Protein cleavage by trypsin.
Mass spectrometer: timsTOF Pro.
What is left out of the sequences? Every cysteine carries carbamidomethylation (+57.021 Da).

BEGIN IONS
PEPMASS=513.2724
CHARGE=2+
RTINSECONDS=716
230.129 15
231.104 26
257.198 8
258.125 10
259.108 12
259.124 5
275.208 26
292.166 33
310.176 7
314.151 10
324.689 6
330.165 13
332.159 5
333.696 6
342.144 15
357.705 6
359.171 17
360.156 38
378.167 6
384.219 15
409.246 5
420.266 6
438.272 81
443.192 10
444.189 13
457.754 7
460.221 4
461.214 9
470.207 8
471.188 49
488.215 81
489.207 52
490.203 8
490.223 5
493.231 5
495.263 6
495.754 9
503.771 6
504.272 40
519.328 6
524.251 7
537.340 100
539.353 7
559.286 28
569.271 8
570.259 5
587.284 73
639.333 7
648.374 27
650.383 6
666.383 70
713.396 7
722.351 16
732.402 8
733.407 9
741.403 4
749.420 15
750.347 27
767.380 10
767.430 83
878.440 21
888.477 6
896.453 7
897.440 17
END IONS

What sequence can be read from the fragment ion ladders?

The precursor sits at m/z 513.2724 with charge 2+, so the neutral mass is 1024.530 Da.

For the y series, read from the C-terminus and start from water plus a proton (19.018):
y2 275.208: +256.190 = a gap consistent with K + K
y3 438.272: +163.064 = Y
y4 537.340: +99.068 = V
y5 666.383: +129.043 = E
y6 767.430: +101.047 = T
Step from the last y ion to MH+: 258.11 = a stretch of undetermined residues

b ladder from the N-terminus, baseline proton = 1.007:
b2 259.108: +258.101 = a gap consistent with E + E
b3 360.156: +101.048 = T

Sequence with mass gaps: [gap 258.101]TEVY[gap 256.190].

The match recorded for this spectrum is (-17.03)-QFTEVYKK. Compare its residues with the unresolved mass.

The gap of 258.101 is (-17.03)-QF, calculated 258.100.
The gap of 256.190 is KK, calculated 256.190.
Peptide mass: 1024.523 Da (calculated).

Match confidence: 99%
Interpreted peaks: 257.20 = y2-H2O+; 259.11 = b2+; 275.21 = y2+; 292.17 = int. YK; 324.69 = y5-H2O++; 330.17 = int. TEV; 332.16 = a3+; 333.70 = y5++; 342.14 = b3-H2O+; 360.16 = b3+; 378.17 = int. FTE; 384.22 = y6++; 438.27 = y3+; 457.75 = y7++; 471.19 = b4-H2O+; 493.23 = int. TEVY; 519.33 = y4-H2O+; 537.34 = y4+; 570.26 = b5-H2O+; 648.37 = y5-H2O+; 666.38 = y5+; 749.42 = y6-H2O+; 767.43 = y6+